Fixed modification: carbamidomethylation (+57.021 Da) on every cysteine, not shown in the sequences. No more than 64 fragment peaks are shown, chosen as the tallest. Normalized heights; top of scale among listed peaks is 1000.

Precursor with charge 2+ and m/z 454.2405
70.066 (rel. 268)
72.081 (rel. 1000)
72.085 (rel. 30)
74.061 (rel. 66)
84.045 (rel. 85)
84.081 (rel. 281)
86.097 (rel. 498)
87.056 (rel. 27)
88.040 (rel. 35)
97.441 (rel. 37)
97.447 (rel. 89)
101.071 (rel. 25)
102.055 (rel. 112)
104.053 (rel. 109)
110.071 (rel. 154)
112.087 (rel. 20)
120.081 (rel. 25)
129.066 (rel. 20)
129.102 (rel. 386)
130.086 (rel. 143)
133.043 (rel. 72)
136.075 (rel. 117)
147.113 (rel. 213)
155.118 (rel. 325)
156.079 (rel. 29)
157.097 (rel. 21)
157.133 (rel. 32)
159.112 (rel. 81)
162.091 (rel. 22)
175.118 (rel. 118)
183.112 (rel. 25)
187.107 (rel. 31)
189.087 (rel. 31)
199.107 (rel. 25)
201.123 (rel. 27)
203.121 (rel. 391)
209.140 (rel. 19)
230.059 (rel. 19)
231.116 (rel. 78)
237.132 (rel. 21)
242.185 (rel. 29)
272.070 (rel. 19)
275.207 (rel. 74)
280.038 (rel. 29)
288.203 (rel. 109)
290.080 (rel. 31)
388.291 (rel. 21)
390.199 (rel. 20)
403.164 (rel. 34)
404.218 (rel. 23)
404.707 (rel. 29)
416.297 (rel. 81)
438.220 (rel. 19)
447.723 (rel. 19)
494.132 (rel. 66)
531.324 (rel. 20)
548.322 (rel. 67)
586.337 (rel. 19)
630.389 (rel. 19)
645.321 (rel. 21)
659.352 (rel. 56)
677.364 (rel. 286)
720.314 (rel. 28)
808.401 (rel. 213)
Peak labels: y1 (147.113) | y2 (275.207) | y3 (388.291) | y4 (548.322) | y5 (677.364) | y6 (808.401) | y6²⁺ (404.707) | b2 (231.116) | y1-H2O (129.102) | y1-NH3 (130.086) | y5-H2O (659.352) | a2 (203.121) | int(LK) (242.185) | int(EC-H2O) (272.070) | int(EC) (290.080) | int(ECL) (403.164) | imm V (72.081) | imm E-H2O (84.045) | imm K-NH3 (84.081) | imm L/I (86.097) | imm E (102.055) | imm M (104.053) | imm C(cam) (133.043)
Hits:
1. VMECLKK	99%
Molecular formula: C38H70N10O11S2 | Precursor error: -0.3 ppm | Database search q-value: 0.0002 | Organism: Mus musculus | Precursor neutral mass: 906.466 Da | Stretches of unproven order: none

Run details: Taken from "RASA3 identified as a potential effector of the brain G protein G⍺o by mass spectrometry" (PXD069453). Source species: Mus musculus. Protease used: trypsin. Fragment spectra were generated by HCD and measured on Q Exactive Plus.